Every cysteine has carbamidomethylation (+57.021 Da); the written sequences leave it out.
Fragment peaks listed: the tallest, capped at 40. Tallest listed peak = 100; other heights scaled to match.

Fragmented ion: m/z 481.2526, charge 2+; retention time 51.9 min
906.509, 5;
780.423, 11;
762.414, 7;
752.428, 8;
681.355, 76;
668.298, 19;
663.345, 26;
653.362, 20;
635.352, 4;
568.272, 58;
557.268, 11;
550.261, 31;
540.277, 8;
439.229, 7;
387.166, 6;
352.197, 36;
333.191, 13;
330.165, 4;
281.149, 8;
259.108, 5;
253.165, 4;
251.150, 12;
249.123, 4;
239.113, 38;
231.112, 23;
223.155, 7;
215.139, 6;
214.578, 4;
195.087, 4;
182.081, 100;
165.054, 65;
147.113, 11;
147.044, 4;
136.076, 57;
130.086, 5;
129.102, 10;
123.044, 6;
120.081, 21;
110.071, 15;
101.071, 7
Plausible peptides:
- THLSELVY, 99%
Modifications: none
Calculated monoisotopic mass: 960.4916 Da
Precursor error: -1.0 ppm
Share of listed intensity explained: 69%
Protein: Nebulin (Neb, A0A571BF58)
Position in protein: 5878-5885
Organism: Mus musculus
Neutral mass: 960.491 Da
Order not fixed by the main ion series: T1-H2
Annotated peaks:
y1+: 182.08
y2+: 281.15
b2+: 239.11
b3+: 352.20
b4+: 439.23
b5+: 568.27
b6+: 681.36
b7+: 780.42
b5-H2O+: 550.26
b6-H2O+: 663.35
b7-H2O+: 762.41
a5+: 540.28
a6+: 653.36
a7+: 752.43
internal HL-CO: 223.16
internal HL: 251.15
internal LSE: 330.17
immonium H: 110.07
immonium Y: 136.08

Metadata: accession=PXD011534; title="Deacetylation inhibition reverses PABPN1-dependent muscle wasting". In terms of species, the sample is from Mus musculus. The study asks how reduced PABPN1 levels cause muscle wasting by comparing proteome and acetylome of mouse muscles expressing shRNA against PABPN1 with control muscles. Acetylated peptides were enriched with anti-acetyl-lysine beads and analysed alongside total proteomes. Sample conditions: genotype: PABPN1 knockdown (shRNA); extract: acetyl-lysine peptide enrichment. Peptides were produced with trypsin as the protease. Instrument of acquisition: Q Exactive.